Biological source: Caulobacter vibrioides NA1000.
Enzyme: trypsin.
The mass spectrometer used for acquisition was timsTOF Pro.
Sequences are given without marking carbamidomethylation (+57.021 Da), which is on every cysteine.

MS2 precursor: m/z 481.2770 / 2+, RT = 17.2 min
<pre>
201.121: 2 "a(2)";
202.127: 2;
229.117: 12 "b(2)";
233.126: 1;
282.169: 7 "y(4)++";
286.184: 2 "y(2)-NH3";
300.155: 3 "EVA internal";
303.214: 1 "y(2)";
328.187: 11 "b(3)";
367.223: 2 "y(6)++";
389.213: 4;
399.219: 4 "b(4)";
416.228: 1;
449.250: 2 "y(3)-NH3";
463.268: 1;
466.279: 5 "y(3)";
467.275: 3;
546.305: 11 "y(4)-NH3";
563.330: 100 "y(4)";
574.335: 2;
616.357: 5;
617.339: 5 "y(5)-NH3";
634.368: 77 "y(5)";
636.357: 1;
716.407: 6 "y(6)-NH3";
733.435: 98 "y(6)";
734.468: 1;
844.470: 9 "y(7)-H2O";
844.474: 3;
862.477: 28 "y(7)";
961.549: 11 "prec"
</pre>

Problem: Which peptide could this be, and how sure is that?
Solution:
1. VEVAPYKR (confidence 99%)